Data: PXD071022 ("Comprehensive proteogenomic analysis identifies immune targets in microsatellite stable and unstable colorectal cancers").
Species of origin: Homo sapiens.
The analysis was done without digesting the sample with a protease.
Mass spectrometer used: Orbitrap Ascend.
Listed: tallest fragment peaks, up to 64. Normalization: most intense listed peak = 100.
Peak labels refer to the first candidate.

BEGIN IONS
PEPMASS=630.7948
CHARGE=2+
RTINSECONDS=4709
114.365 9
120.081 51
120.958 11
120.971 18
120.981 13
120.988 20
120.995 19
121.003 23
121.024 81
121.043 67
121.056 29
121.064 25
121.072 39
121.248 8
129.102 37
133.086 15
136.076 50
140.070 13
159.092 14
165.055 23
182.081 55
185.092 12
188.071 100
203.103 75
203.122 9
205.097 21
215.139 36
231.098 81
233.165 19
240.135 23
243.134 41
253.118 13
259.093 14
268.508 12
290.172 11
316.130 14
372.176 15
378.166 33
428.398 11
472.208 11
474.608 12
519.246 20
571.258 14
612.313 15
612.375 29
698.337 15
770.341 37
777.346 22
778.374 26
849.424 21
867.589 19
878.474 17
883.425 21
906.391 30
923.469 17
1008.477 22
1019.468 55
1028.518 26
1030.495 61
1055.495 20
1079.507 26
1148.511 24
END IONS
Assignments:
m/z 182.081: y1 +Y
m/z 253.118: y2 +A
m/z 770.341: y6
m/z 883.425: y7 +L
m/z 1030.495: y8 +F
m/z 231.098: b2 +TE
m/z 378.166: b3 +F
m/z 1008.477: b8
m/z 1079.507: b9 +A
m/z 571.258: y9-H2O^2
m/z 203.103: a2
m/z 372.176: internal-LEE
m/z 519.246: internal-EFLE
m/z 120.081: F immonium
m/z 136.076: Y immonium
Peptide call: TEFLEEKMAY (prob. 99%)
Formula: C57H85N11O19S
Calculated mass: 1259.5744 Da
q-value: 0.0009
Source protein: Microtubule-associated protein 4 (MAP4, P27816)
Residues: 101-110
Protein's organism: Homo sapiens
Order taken from the database: T1-E2, E5-M8